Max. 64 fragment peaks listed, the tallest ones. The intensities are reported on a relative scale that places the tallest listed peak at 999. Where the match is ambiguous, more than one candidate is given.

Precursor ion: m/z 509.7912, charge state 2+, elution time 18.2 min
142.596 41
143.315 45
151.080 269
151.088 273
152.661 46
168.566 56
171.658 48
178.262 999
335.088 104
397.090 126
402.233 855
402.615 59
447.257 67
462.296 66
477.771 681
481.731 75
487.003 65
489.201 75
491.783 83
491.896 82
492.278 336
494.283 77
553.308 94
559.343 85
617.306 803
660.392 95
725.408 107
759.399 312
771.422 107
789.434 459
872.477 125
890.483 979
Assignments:
  462.296 y4
  559.343 y5
  660.392 y6
  789.434 y7
  890.483 y8
  771.422 b7
  872.477 b8
Sequence: KTETPLTTK, probability 0.99
Modifications: none | Chemical formula: C44H79N11O16 | Error: -2.7 ppm | Share of listed intensity explained: 25% | Bonds covered: 7 of 8 | From protein: Lysophosphatidic acid receptor 4 (LPAR4, Q99677) | Protein positions: 335-343 | Precursor neutral mass: 1017.568 Da | Order not fixed by the main ion series: L6-T7

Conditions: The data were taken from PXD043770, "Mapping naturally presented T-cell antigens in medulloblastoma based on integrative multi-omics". The material is from Homo sapiens. Prep note: protease digestion skipped. The peptide ions were fragmented by CID; the mass spectrometer was Orbitrap Fusion Lumos.